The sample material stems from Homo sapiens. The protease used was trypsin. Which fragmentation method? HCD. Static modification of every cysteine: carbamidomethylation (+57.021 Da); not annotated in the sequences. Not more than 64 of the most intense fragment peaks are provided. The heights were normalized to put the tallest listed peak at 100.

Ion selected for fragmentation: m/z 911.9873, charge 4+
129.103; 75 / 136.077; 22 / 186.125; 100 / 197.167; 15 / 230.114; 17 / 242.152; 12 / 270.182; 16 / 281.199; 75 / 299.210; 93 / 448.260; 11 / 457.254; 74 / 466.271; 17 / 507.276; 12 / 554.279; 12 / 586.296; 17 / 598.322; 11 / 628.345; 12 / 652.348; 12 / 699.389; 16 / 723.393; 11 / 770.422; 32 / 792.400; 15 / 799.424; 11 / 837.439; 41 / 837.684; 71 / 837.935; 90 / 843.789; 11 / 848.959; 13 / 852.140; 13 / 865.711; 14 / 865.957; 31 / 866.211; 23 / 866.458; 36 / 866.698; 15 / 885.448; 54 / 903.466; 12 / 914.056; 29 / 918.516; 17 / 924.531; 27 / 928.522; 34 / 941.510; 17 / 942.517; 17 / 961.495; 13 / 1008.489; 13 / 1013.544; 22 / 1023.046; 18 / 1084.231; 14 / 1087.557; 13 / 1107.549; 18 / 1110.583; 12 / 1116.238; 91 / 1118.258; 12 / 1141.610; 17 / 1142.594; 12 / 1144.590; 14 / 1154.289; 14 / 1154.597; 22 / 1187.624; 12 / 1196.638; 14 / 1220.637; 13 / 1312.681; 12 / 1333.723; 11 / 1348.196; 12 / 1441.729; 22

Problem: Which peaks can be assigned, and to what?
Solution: b2 = 186.125 | b3 = 299.210 | y30 3+ = 1116.238 | y30 4+ 13C2 = 837.935 | b3-H2O = 281.199 | y4 = 457.254 | y30 4+ 13C = 837.684 | y8 = 885.448 | y30 4+ = 837.439 | y31 4+ 13C3 = 866.458 | y7 = 770.422 | y31 4+ 13C = 865.957 | y31 4+ 13C2 = 866.211 | y9 = 1013.544 | imm Y = 136.077 | y18 2+ = 1023.046 | y10 = 1141.610 | y17 2+ = 941.510 | y5 = 586.296 | internal PGPTL = 466.271 | y6 = 699.389 | y31 4+ = 865.711 | y32 3+ = 1196.638 | y19 2+ = 1087.557 | y15 2+ = 848.959 | y9 2+ = 507.276 | y21 2+ = 1187.624 | internal PGPTLW = 652.348 | y24 2+ = 1348.196 | y23 2+ = 1312.681 | internal IQ = 242.152

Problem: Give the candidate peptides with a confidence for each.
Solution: GKLPGPTLWASYSLEYGKAELEIQKDALEPGQR (very strong)